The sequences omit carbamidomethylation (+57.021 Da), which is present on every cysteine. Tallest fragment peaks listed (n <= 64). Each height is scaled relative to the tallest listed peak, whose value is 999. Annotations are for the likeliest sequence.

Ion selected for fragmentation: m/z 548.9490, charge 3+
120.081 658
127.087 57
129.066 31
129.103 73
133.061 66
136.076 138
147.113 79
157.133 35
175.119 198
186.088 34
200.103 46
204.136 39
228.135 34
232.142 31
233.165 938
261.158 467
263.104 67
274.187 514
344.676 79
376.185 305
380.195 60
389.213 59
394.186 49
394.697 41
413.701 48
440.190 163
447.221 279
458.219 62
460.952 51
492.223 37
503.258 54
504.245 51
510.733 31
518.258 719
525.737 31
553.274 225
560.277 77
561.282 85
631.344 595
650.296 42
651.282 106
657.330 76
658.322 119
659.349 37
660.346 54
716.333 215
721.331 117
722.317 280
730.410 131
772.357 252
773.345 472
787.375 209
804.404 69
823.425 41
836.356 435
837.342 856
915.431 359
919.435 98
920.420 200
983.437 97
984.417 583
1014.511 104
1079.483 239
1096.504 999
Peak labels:
- 147.11: y1 +K
- 204.14: y2 +G
- 261.16: y3 +G
- 376.19: y4 +D
- 447.22: y5 +A
- 518.26: y6 +A
- 631.34: y7 +I
- 730.41: y8 +V
- 440.19: b4
- 553.27: b5 +I
- 716.33: b6 +Y
- 787.38: b7 +A
- 394.19: b7²⁺
- 915.43: b8 +Q
- 458.22: b8²⁺
- 1014.51: b9 +V
- 129.10: y1-H2O
- 136.08: imm Y
Interpretation: SSQHIYAQVIAADGGK
Confidence: 99%
Mods: none
Chemical formula: C71H113N21O24
Precursor error: -0.9 ppm
Share of listed intensity explained: 33%
Bond coverage: 12 of 15
Protein: Large ribosomal subunit protein uL18 (rplR, Q9HWF1)
Order not fixed by the main ion series: S1-H4

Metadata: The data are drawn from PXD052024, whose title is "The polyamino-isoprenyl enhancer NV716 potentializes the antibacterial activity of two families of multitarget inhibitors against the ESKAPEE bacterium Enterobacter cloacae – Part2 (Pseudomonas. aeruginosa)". The biological material was derived from Pseudomonas aeruginosa BWHPSA046. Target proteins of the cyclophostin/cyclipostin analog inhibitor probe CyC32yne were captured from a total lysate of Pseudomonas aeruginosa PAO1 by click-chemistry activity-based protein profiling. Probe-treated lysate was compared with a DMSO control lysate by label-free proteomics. Experimental condition: strain: PAO1; material: total cell lysate; extract: streptavidin enrichment of desthiobiotin-clicked proteins. Digestion protease: trypsin. The measurements were made on Q Exactive Plus. Charge deconvolution was applied to those fragments whose charge was readable.